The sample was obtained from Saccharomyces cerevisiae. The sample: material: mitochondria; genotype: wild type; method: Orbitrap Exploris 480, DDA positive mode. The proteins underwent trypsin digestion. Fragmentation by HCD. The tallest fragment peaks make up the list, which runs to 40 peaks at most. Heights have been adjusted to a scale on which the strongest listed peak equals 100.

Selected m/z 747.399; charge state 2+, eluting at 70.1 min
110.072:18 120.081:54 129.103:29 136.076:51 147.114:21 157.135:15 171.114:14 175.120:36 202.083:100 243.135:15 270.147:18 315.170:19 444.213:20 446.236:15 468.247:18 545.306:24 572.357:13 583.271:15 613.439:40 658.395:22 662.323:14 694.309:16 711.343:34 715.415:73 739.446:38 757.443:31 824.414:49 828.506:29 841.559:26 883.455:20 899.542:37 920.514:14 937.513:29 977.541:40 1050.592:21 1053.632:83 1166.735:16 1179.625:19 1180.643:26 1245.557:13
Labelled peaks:
m/z 129.103: y1-H2O
m/z 136.076: imm(Y)
m/z 147.114: y1
m/z 202.083: b2
m/z 315.170: b3
m/z 444.213: b4
m/z 468.247: y4
m/z 583.271: y5
m/z 694.309: y6-NH3
m/z 711.343: y6
m/z 824.414: y7
m/z 937.513: y8
m/z 1050.592: y9
m/z 1179.625: y10
Candidate: SNIELLIQDYASK (almost certain)
Elemental formula: C66H108N16O23 | Calculated monoisotopic mass: 1492.7773 Da | Bond coverage: 9 of 12 | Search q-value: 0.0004 | Protein: [Pyruvate dehydrogenase (acetyl-transferring)] kinase 1, mitochondrial (PKP1, P40530) | Residues the ladder does not order: S1-N2, Y10-S12